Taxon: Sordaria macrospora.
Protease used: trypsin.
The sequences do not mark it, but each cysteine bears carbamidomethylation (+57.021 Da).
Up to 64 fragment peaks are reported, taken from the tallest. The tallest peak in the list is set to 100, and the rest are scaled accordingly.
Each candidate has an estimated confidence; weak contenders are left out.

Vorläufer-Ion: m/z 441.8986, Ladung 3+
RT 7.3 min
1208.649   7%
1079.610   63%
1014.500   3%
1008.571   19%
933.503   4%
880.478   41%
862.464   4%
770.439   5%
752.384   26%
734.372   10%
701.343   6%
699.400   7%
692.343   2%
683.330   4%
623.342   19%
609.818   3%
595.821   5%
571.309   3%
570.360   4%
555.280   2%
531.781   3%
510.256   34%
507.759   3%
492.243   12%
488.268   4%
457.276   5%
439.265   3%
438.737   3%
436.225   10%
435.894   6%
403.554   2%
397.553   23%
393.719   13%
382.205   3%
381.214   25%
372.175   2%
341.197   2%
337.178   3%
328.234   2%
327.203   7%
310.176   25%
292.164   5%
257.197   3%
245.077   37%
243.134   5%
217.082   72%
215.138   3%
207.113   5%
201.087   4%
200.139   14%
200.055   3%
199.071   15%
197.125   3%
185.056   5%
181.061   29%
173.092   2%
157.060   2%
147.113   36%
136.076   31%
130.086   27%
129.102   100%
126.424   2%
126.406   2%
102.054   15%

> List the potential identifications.
DEAKKEIEAYK
Confidence: 99%

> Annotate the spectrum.
y(1) (147.113), y(2) (310.176), y(3) (381.214), y(4) (510.256), y(5) (623.342), y(6) (752.384), y(7) (880.478), y(8) (1008.571), y(9) (1079.610), y(10) (1208.649), y(10)^3 (403.554), b(2) (245.077), b(6) (701.343), b(9)^2 (507.759), y(1)-18 (129.102), y(1)-17 (130.086), y(2)-18 (292.164), y(4)-18 (492.243), y(6)-18 (734.372), y(7)-18 (862.464), y(10)-18^2 (595.821), b(5)-17 (555.280), b(6)-18 (683.330), a(2) (217.082), p-18^3 (435.894), p-17^3 (436.225), EA-28 internal (173.092), AK internal (200.139), EA internal (201.087), EI-28 internal (215.138), EI internal (243.134), KK internal (257.197), AKK internal (328.234), EIE internal (372.175), EAKK internal (457.276), immonium E (102.054), immonium Y (136.076)